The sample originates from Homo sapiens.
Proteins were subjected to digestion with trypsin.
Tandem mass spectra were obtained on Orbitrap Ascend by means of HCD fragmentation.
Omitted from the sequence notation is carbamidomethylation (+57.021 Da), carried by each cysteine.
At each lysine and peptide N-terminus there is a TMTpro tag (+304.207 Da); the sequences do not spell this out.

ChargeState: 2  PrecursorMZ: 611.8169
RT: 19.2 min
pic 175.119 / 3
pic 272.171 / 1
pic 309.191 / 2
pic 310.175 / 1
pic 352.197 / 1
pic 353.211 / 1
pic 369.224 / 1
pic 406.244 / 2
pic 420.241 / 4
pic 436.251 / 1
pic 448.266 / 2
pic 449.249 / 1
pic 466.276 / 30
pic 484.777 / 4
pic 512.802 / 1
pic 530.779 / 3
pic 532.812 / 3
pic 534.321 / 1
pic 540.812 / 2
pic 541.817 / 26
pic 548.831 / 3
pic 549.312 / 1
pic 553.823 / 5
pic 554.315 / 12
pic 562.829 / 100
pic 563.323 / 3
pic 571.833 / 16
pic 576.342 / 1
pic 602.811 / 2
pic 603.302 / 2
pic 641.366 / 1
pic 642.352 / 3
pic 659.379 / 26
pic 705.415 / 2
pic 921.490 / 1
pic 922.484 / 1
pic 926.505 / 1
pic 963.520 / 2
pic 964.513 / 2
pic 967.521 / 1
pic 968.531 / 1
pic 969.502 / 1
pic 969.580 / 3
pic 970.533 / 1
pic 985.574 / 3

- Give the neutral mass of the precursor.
  (m/z − 1.00728) × 2 = 1221.619 Da.

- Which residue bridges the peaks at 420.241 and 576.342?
  With a residue mass of 156.101, arginine (R) matches the gap of 156.101.

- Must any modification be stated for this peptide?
  Yep: phosphorylation on T3.

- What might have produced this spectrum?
  DRT[Phospho]PPPR
Estimated confidence: high

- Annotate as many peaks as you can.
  [(175.12, "y1"), (272.17, "y2"), (352.20, "y3-NH3"), (353.21, "y6-H3PO4(2+)"), (369.22, "y3"), (420.24, "b1"), (448.27, "y4-H2O"), (449.25, "y4-NH3"), (466.28, "y4"), (549.31, "y5-H3PO4"), (562.83, "parent-H3PO4(2+)"), (576.34, "b2"), (602.81, "parent-H2O(2+)"), (603.30, "parent-NH3(2+)"), (659.38, "b3-H3PO4"), (705.42, "y6-H3PO4")]